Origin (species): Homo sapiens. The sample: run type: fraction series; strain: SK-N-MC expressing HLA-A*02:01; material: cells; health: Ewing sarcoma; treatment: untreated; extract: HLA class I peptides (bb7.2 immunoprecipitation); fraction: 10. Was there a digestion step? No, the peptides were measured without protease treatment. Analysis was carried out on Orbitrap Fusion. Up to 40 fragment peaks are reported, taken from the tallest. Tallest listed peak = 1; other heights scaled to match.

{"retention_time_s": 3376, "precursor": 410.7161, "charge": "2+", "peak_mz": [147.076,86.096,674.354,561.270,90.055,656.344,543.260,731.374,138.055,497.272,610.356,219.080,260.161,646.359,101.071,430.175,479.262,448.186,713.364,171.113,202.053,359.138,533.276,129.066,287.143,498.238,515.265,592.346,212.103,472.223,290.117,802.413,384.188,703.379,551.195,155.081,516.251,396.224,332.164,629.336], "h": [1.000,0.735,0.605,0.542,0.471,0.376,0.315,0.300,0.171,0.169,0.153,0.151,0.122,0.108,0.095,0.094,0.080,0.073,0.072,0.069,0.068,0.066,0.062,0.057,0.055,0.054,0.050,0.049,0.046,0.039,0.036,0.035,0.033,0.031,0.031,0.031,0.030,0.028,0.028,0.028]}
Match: AM[+15.9949]AGTLLGA (99%)
Modified residues: oxidation on M2
Formula: C34H61N9O12S
Calculated monoisotopic mass: 819.4160 Da
Precursor error: +2.0 ppm
Matched intensity: 85%
Protein match: Cysteine--tRNA ligase, cytoplasmic (CARS1, P49589)
Location: 350-358
Measured neutral mass: 819.418 Da
Assigned peaks:
L/I immonium 86.096
y1 90.055
y2-H2O 129.066
y2 147.076
b2-CH4SO 155.081
internal LG 171.113
b2 219.080
y3 260.161
b3 290.117
b5-CH4SO 384.188
b5-H2O 430.175
b5 448.186
b6-CH4SO 497.272
a6 533.276
b6-H2O 543.260
b6 561.270
b7-CH4SO 610.356
a7 646.359
b7-H2O 656.344
b7 674.354
a8 703.379
b8-H2O 713.364
b8 731.374